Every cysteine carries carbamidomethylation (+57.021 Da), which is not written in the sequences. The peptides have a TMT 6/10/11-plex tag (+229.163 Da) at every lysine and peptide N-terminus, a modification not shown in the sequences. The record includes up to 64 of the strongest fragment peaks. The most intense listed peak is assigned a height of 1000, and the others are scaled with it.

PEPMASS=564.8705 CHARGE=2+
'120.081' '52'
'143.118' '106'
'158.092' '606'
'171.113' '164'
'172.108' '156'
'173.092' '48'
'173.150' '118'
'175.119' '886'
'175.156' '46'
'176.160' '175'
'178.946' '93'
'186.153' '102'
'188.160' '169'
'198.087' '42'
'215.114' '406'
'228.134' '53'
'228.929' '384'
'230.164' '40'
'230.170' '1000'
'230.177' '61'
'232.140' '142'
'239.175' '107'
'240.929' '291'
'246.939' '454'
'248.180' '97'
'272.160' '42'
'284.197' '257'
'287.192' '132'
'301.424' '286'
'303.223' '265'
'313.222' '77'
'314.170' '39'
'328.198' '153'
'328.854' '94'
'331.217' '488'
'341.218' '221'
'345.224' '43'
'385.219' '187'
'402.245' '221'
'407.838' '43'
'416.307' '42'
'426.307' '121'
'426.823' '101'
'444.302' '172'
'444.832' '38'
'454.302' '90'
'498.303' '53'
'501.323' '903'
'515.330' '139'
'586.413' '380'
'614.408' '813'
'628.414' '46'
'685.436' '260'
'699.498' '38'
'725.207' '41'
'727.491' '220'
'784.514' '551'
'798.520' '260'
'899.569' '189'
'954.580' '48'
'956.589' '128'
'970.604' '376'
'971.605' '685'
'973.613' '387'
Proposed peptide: TLGIIGLGR (0.75); or TLGILGLGR (0.25)
Mass alone cannot separate the I and L versions.
Matched peaks under the best match:
ion	m/z
y_1 +R	175.119
y_2 +G	232.140
y_3 +L	345.224
y_4 +G	402.245
y_5 +I	515.330
y_6 +I	628.414
y_7 +G	685.436
y_8 +L	798.520
b_1 +T	331.217
b_2 +L	444.302
b_3 +G	501.323
b_4 +I	614.408
b_5 +I	727.491
b_6 +G	784.514
y_1-NH3	158.092
y_2-NH3	215.114
y_3-NH3	328.198
y_4-NH3	385.219
y_5-NH3	498.303
a_1	303.223
a_2	416.307
a_4	586.413
a_5	699.498
int. LG-CO	143.118
int. LG	171.113
int. GLG	228.134
int. LGI	284.197
int. GIIG	341.218
tag ion	230.170

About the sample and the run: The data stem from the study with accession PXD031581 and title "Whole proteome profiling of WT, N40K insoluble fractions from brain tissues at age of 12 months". Taxonomy: Mus musculus. The sample: run type: fraction series; material: hippocampus; time: 12 months of age; extract: RIPA-insoluble fraction (8 M urea, 2% SDS); tmt mix: wild type and N40K transgenic; fraction: 36. The protease used was trypsin. Fragmentation was carried out by HCD, with Q Exactive HF as the instrument.